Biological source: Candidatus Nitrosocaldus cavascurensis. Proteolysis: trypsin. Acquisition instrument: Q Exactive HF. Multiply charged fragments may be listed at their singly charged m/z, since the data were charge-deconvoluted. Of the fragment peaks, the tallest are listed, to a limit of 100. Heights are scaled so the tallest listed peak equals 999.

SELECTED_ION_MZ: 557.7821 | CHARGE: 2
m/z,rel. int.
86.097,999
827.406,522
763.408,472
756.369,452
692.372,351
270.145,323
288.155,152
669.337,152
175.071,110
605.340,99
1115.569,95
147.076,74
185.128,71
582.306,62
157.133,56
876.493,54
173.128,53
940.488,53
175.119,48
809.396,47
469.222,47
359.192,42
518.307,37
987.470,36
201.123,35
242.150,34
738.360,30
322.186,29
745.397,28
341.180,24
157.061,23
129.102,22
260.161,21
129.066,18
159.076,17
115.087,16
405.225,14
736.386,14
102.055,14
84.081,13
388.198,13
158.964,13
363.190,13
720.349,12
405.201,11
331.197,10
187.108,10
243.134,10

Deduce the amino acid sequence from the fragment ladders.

Since the precursor at m/z 557.7821 has charge 2+, its neutral mass is 1113.550 Da.

y ladder, read from the C-terminal end, beginning with water plus a proton (19.018):
y1 175.119: +156.101 = R
y2 322.186: +147.067 = F
y3 469.222: +147.036 = M(+15.99)
y4 582.306: +113.084 = L/I
y5 669.337: +87.031 = S
y6 756.369: +87.032 = S
y7 827.406: +71.037 = A
y8 940.488: +113.082 = L/I
Gap between the last y ion and the whole peptide (MH+): 174.07 = a gap consistent with S + S

b ladder from the N-terminus, baseline proton = 1.007:
b2 175.071: +174.064 = a mass that would fit A + C, or S + S
b3 288.155: +113.084 = L/I
b4 359.192: +71.037 = A

Combined: {174.064}LASSLM[Oxidation]FR. These steps give only the mass of each gap. Read L as L or I.

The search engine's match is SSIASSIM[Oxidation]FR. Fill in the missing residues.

The gap of 174.064 is SS, calculated 174.064.
The whole peptide comes to 1113.549 Da, against 1113.550 measured.

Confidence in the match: 99%
Ions assigned: 86.10 = imm L/I, 147.08 = a2, 157.06 = b2-H2O, 157.13 = IA-CO internal, 159.08 = AS internal, 173.13 = SI-CO internal, 175.07 = b2, 175.12 = y1, 185.13 = IA internal, 201.12 = SI internal, 260.16 = a3, 270.15 = b3-H2O, 288.16 = b3, 322.19 = y2, 331.20 = a4, 341.18 = b4-H2O, 359.19 = b4, 405.20 = y7-H2O++, 405.23 = y3-CH4SO, 469.22 = y3, 518.31 = y4-CH4SO, 582.31 = y4, 605.34 = y5-CH4SO, 669.34 = y5, 692.37 = y6-CH4SO, 738.36 = y6-H2O, 756.37 = y6, 763.41 = y7-CH4SO, 809.40 = y7-H2O, 827.41 = y7, 876.49 = y8-CH4SO, 940.49 = y8